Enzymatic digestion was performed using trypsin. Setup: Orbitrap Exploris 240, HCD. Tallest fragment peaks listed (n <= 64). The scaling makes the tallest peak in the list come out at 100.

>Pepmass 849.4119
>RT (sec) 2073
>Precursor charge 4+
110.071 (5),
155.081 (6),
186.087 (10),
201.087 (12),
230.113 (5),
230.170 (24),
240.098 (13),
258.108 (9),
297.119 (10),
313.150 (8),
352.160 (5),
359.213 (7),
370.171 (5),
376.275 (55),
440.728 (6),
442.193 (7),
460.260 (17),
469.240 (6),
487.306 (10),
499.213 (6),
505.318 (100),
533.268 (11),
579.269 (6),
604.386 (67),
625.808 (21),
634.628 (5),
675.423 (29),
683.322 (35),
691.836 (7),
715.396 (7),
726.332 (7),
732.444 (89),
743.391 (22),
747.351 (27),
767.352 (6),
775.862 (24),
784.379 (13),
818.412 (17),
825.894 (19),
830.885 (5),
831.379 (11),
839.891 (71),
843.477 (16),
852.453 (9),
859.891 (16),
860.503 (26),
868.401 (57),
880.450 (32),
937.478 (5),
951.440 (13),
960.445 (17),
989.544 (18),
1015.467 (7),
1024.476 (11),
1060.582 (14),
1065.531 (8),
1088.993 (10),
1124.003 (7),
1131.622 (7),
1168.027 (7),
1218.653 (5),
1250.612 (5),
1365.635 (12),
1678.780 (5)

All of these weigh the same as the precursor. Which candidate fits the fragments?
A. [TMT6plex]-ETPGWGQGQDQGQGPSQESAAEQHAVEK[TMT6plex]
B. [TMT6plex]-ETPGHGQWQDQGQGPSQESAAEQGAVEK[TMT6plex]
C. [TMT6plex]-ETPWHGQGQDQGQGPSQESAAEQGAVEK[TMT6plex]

[TMT6plex]-ETPWHGQGQDQGQGPSQESAAEQGAVEK[TMT6plex], option C.

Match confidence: confident
Annotation: 505.318: y2; 732.444: y5; 839.891: b13++; 604.386: y3; 868.401: b14++; 376.275: y1; 683.322: b10++; 880.450: b5; 675.423: y4; 747.351: b11++; 860.503: y6; 775.862: b12++; 230.170: tag ion; 743.391: b4; 625.808: b9++; 989.544: y7; 460.260: b2; 960.445: b16++; 859.891: b14-NH3++; 843.477: y6-NH3; 1060.582: y8; 951.440: b16-H2O++; 240.098: internal-QE-H2O; 1365.635: b10; 201.087: internal-AE; 533.268: b7++; 1024.476: b17++; 831.379: b13-NH3++; 1088.993: b18++; 487.306: y2-H2O; 186.087: internal-GQ; 258.108: internal-QE; 852.453: a5; 313.150: internal-PSQ; 1065.531: b7; 442.193: internal-PSQE; 1124.003: b19-NH3++; 359.213: b1; 715.396: a4; 1015.467: b17-H2O++; 1168.027: b20++; 1131.622: y9; 767.352: b12-NH3++; 155.081: internal-GP; 469.240: b6++; 440.728: b5++; 1250.612: b9; 830.885: b13-H2O++; 1678.780: b13; 1218.653: y10; 937.478: b6; 110.071: imm(H); 370.171: internal-QGPS; 230.113: internal-SAA